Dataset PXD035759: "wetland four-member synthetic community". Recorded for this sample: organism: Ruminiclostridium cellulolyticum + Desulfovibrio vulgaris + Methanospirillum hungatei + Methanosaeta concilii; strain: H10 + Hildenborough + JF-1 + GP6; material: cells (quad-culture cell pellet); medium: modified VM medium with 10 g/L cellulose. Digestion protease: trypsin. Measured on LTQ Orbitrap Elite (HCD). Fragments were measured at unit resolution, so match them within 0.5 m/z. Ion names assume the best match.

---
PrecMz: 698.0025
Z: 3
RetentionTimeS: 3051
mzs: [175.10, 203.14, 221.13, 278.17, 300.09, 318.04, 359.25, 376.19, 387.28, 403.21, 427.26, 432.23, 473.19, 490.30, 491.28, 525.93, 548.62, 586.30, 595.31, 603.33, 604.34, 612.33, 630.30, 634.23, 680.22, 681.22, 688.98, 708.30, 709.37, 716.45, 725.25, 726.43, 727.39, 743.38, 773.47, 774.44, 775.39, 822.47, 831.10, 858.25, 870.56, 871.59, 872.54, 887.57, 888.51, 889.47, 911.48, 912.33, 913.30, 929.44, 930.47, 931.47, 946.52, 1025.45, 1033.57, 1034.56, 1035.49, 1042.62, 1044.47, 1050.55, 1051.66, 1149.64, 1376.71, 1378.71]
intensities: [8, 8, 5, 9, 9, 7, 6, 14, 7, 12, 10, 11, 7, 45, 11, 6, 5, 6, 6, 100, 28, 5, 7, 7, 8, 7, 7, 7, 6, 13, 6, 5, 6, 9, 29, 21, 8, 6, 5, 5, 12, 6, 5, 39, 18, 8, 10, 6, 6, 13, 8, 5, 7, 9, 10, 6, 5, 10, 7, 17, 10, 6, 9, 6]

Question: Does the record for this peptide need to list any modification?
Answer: No, there is none to report.

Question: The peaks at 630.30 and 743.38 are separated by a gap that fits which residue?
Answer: The gap equals 113.08 and corresponds to leucine or isoleucine (L/I), which has a residue mass of 113.08.

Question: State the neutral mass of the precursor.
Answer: 2090.986 Da [(m/z − 1.00728) × 3].

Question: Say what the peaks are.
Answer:
mz,ion
376.19,y3
490.30,y4
603.33,y5
716.45,y6
773.47,y7
387.28,y7^2+
887.57,y8
1050.55,y9
525.93,y9^2+
831.10,y15^2+
203.14,b2
318.04,b3
432.23,b4
630.30,b6
743.38,b7
858.25,b8
929.44,b9
1042.62,b10
1376.71,b13
688.98,b13^2+
473.19,y4-17
586.30,y5-17
870.56,y8-17
1033.57,y9-17
300.09,b3-18
612.33,b6-18
911.48,b9-18
175.10,y1 or a2
491.28,y4 M+1
604.34,y5 M+1
871.59,y8-17 M+1
888.51,y8 M+1
912.33,b9-18 M+1
930.47,b9 M+1
1034.56,y9-17 M+1
1051.66,y9 M+1

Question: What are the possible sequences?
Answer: {"SDDNPTIDALYNGILNSNR": "confident"}

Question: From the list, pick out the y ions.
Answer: y3, y4, y5, y6, y7, y8, y9 and y15.